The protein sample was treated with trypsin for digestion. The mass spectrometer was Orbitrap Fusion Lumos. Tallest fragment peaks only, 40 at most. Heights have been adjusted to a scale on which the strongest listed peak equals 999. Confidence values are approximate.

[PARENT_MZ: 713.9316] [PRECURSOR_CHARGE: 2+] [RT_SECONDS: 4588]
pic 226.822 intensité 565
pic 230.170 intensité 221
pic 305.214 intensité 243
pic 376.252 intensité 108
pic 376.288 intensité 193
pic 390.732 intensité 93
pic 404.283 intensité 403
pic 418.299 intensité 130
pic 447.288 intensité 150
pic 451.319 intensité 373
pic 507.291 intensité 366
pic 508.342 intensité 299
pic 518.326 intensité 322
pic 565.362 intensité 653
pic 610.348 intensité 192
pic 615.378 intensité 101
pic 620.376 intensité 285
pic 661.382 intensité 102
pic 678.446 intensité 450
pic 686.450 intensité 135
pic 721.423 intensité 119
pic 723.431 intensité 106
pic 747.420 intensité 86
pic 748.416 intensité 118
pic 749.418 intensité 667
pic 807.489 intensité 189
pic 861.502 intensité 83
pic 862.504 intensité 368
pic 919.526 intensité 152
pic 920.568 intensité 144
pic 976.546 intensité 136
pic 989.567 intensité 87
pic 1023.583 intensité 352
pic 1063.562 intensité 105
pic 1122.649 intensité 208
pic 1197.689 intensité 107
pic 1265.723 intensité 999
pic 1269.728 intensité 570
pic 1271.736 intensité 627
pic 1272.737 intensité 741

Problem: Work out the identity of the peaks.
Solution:
ion	m/z
y1 +K[+304.2071]	451.319
y2 +G	508.342
y3 +G	565.362
y4 +L	678.446
y5 +E	807.489
y6 +L	920.568
y7 +C	1023.583
b1 +[+304.2071]-V	404.283
b2 +C	507.291
b3 +L	620.376
b4 +E	749.418
b5 +L	862.504
b6 +G	919.526
b7 +G	976.546
a1	376.288
a4	721.423
tag ion	305.214

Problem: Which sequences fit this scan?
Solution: [+304.2071]-VCLELGGK[+304.2071], probability 99%

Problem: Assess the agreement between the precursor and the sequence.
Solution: The calculated value is m/z 713.9328, and the resulting error is -1.7 ppm.

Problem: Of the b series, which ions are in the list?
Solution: b1, b2, b3, b4, b5, b6 and b7.

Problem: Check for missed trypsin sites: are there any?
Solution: None present.

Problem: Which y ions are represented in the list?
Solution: y1, y2, y3, y4, y5, y6 and y7.